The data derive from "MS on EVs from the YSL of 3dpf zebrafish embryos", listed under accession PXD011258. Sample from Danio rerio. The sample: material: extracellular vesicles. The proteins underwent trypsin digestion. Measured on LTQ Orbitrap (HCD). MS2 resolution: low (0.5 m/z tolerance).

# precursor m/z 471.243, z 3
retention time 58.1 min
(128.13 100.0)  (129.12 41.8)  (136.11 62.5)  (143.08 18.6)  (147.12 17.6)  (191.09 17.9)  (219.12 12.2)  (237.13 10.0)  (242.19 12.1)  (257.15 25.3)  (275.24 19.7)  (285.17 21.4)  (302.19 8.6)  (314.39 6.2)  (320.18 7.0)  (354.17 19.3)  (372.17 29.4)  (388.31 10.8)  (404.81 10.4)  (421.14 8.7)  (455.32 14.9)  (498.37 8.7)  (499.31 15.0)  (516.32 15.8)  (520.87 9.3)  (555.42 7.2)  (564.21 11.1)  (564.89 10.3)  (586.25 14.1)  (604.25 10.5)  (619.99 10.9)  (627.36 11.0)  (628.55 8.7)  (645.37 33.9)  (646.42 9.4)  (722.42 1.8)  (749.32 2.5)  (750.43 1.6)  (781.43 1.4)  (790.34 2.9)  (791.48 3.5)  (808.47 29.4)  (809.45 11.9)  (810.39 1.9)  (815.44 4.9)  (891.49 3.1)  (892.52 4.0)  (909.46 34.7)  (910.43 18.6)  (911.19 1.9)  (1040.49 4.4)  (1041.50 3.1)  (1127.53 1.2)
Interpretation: (ac)-LESMTYEQLKK, probability 0.90
Modifications: acetylation on the N-terminus
Chemical formula: C62H102N14O21S
Intensity explained: 81%
Stretches of unproven order: L1-E2
Peak labels:
147.12	y1
275.24	y2
388.31	y3
516.32	y4
645.37	y5
808.47	y6
404.81	y6^2+
909.46	y7
455.32	y7^2+
1040.49	y8
520.87	y8^2+
1127.53	y9
564.21	y9^2+
285.17	b2
143.08	b2^2+
372.17	b3
604.25	b5
498.37	y4-H2O
499.31	y4-NH3
627.36	y5-H2O
314.39	y5-H2O^2+
791.48	y6-NH3
891.49	y7-H2O
892.52	y7-NH3
555.42	y9-H2O^2+
619.99	y10-H2O^2+
354.17	b3-H2O
586.25	b5-H2O
749.32	b6-H2O
128.13	a1
257.15	a2 or y2-H2O
136.11	immonium Y
646.42	y5 M+1
750.43	b6-H2O M+1
809.45	y6 M+1
910.43	y7 M+1
1041.50	y8 M+1